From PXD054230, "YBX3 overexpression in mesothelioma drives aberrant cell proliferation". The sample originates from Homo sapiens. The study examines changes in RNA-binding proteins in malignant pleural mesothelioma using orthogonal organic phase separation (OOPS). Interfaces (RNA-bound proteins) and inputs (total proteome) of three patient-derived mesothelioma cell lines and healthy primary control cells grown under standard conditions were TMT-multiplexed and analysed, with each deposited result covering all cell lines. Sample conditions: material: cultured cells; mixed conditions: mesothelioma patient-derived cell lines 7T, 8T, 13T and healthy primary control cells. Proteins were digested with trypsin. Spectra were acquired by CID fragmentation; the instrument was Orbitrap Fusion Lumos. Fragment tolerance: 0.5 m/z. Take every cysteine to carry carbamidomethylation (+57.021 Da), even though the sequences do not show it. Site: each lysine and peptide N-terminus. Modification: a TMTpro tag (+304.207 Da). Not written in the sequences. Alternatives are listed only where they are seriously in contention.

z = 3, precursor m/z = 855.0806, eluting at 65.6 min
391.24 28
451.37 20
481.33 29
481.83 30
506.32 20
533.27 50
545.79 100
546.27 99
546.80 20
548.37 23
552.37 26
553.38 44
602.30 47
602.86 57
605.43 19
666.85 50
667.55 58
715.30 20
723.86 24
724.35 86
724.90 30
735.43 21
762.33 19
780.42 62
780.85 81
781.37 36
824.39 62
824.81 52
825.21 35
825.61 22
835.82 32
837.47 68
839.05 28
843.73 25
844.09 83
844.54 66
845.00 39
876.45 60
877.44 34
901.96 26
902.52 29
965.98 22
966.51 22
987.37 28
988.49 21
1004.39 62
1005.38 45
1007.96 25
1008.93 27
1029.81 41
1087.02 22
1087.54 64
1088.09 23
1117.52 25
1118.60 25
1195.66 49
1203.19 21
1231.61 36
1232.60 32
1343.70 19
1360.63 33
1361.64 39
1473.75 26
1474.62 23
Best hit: LDYQHEIENLQNQQDSER, very high
Chemical formula: C101[13C]7H168N30[15N]2O40 | Monoisotopic mass: 2562.2271 Da | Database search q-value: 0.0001 | Residues the ladder does not order: L1-D2, Y3-Q4, S16-R18
Peak annotations:
- 391.24: y3+
- 506.32: y4+
- 762.33: y6+
- 876.45: y7+
- 1004.39: y8+
- 1117.52: y9+
- 1231.61: y10+
- 1360.63: y11+
- 1473.75: y12+
- 533.27: b2+
- 824.39: b4+
- 481.33: b5++
- 545.79: b6++
- 602.30: b7++
- 666.85: b8++
- 724.35: b9++
- 780.85: b10++
- 844.54: b11++
- 901.96: b12++
- 965.98: b13++
- 1029.81: b14++
- 1087.02: b15++
- 987.37: y8-NH3+
- 877.44: y7+ isotope
- 988.49: y8-NH3+ isotope
- 1005.38: y8+ isotope
- 1232.60: y10+ isotope
- 1474.62: y12+ isotope